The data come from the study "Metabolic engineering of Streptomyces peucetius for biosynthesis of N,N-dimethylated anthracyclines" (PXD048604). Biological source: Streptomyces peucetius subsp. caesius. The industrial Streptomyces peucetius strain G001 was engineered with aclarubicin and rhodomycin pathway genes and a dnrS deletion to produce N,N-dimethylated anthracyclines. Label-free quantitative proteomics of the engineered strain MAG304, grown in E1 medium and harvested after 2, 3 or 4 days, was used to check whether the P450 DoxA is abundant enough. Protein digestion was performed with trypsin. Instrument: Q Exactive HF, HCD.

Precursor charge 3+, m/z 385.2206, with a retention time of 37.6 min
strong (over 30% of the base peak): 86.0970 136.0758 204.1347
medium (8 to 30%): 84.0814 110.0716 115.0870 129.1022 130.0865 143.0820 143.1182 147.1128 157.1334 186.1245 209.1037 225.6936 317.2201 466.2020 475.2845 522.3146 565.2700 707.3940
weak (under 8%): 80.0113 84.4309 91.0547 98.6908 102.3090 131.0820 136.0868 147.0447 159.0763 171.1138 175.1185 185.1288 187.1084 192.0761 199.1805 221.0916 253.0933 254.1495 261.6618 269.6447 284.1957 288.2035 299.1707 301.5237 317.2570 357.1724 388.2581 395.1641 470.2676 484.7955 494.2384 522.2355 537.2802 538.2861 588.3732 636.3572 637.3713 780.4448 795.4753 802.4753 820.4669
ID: YGLLANPHLR (prob. 95%)
Modifications: none
Calculated mass: 1152.6404 Da
Precursor error: -0.4 ppm
Share of listed intensity explained: 36%
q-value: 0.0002
Species: Streptomyces peucetius
Residues the ladder does not order: Y1-G2, P7-H8
Matched peaks:
86.0970: immonium L/I
110.0716: immonium H
136.0758: immonium Y
175.1185: y1
221.0916: b2
261.6618: y4^2
284.1957: int. GLL
288.2035: y2
299.1707: int. LAN
522.3146: y4
636.3572: y5
707.3940: y6
Another precursor seems to contribute: AAAHDVLSALGK, charge 3, m/z 384.88; its peaks: b2 143.0820, y1 147.1128, y2 204.1347, y3 317.2201, y4 388.2581, b5 466.2020, y5 475.2845, b6 565.2700, y6 588.3732